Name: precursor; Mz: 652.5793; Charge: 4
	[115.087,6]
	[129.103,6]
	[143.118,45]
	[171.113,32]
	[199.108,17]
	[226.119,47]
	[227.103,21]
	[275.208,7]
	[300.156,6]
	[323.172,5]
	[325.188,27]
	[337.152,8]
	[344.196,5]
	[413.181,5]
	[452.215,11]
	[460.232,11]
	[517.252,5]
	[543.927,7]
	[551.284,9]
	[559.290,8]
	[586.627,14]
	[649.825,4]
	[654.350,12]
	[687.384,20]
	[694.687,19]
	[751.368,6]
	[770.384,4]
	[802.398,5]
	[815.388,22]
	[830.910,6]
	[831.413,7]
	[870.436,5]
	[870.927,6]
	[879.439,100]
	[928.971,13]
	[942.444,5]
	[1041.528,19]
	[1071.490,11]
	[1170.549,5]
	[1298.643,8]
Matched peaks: 275.21 (y2), 687.38 (y5), 344.20 (y5(2+)), 1298.64 (y11), 649.83 (y11(2+)), 802.40 (y14(2+)), 830.91 (y15(2+)), 879.44 (y16(2+)), 586.63 (y16(3+)), 928.97 (y17(2+)), 1041.53 (y19(2+)), 694.69 (y19(3+)), 171.11 (b2), 300.16 (b3), 751.37 (b7), 129.10 (y1-H2O), 870.44 (y16-H2O(2+)), 870.93 (y16-NH3(2+)), 143.12 (a2), 199.11 (internal-EP-CO), 226.12 (internal-PQ), 227.10 (internal-EP), 323.17 (internal-PGPA), 325.19 (internal-PQV), 413.18 (internal-EPW), 452.22 (internal-PEPQ), 460.23 (internal-PGPAH), 517.25 (internal-PGPAHG), 551.28 (internal-PEPQV), 831.41 (y15(2+)+i)
Best candidate: GLEPEPQVPGPAHGPAQEEPWEKK
P(correct): 0.90
Modifications: none
Theoretical neutral mass: 2606.2765 Da
Explained intensity: 85%
Cleavages seen: 10 of 23
Source protein: Zinc finger protein 232 (ZNF232, Q9UNY5)
Protein positions: 160-183
Protein's organism: Homo sapiens
Precursor neutral mass: 2606.288 Da
Stretches of unproven order: G1-L2, P4-E5, P6-Q7, P11-H13, G14-E19, P20-E22

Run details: Sampled organism(s): Homo sapiens. Proteolysis: trypsin. Spectra were acquired by HCD fragmentation.